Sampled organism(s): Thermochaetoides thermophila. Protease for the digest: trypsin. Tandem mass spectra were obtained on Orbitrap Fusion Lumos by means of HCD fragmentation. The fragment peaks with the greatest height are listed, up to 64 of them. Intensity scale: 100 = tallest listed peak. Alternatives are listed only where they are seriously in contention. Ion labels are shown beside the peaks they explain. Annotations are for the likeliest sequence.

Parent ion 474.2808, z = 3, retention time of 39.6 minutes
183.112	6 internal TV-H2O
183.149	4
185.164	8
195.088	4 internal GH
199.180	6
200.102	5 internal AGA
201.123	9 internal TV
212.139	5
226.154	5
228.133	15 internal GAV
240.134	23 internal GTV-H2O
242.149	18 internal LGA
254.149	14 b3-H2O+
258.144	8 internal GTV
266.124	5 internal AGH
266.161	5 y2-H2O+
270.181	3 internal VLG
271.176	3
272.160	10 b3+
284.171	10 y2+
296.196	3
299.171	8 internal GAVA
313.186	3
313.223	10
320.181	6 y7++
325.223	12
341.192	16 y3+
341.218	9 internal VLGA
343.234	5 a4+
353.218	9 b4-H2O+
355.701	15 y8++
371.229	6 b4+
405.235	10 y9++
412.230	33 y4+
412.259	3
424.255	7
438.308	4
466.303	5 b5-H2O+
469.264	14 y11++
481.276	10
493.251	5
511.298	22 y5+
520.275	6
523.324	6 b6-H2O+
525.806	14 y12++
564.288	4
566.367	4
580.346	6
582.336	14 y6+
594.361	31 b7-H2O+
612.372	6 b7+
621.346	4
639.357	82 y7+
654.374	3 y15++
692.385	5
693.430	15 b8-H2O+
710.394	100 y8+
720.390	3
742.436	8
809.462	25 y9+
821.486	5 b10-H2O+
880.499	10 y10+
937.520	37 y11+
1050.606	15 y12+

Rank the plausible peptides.
LGTVLGAVAGAVAGHK
Chance of being right: 99%

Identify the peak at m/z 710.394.
The annotation at m/z 710.394 is y8+, which stands for the last 8 residues (AGAVAGHK), charge 1+.

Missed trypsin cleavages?
The peptide contains none.

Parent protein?
LysM domain-containing protein (CTHT_0025200, G0S5W8, Chaetomium thermophilum), residues 72 to 87.